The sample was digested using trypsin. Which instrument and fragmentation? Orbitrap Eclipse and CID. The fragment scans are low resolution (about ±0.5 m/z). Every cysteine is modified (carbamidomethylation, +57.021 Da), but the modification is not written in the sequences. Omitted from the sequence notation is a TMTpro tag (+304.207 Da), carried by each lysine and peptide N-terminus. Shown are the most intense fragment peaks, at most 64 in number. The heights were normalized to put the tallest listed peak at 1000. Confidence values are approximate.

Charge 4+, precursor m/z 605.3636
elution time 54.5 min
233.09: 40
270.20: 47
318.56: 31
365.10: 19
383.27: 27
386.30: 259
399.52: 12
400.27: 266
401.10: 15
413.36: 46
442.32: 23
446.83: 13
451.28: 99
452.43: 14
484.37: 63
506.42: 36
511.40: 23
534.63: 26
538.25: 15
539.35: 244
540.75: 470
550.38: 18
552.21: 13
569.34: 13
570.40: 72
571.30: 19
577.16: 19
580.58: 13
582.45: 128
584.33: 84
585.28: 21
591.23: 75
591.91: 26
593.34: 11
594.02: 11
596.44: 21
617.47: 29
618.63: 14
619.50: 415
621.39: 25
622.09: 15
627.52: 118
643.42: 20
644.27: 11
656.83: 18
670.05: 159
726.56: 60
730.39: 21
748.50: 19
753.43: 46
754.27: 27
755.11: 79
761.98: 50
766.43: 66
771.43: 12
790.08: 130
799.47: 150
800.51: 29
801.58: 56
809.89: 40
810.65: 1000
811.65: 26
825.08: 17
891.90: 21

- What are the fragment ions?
  451.28 -> y1 | 619.50 -> y5^2 | 670.05 -> y6^2 | 726.56 -> y7^2 | 761.98 -> y8^2 | 810.65 -> y9^2 | 627.52 -> y11^3 | 539.35 -> b2 | 270.20 -> b2^2 | 799.47 -> b4 | 400.27 -> b4^2 | 484.37 -> b6^2 | 582.45 -> b8-18^2 | 511.40 -> a2 | 540.75 -> b7^2 or y9^3 | 452.43 -> y1 iso1 | 800.51 -> b4 iso1

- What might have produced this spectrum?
  PHPYPALTPEQKK - 99%